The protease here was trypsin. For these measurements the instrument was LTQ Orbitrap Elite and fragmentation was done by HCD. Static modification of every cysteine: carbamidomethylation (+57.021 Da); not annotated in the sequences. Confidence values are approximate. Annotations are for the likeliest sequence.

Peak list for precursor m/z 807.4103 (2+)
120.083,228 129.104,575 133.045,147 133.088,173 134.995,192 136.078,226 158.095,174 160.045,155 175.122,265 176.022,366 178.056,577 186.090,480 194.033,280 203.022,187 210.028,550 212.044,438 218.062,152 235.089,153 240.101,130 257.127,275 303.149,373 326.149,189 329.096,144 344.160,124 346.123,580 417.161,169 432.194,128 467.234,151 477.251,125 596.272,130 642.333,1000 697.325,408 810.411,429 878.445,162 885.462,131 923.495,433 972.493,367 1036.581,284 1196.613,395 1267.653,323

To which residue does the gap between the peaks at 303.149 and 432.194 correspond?
The interval measures 129.045 and matches glutamate (E), residue mass 129.043.

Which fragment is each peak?
y2: 303.15
y3: 432.19
y8: 885.46
b2: 186.09
b3: 257.13
b4: 344.16
b7: 642.33
b11: 972.49
y7-H2O: 810.41
b3-NH3: 240.10
b4-H2O: 326.15
a2: 158.10
internal PLEH: 477.25
imm(F): 120.08

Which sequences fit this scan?
NAASANISGSVPLEHF (0.90)
Likely co-fragmented peptide: CGQACLLLTEYER, charge 2, m/z 806.89; its peaks: y1 175.12, b2 218.06, b3 346.12, b4 417.16, y3 467.23, y4 596.27, y5 697.33, y7 923.50, y8 1036.58, y9 1196.61, y10 1267.65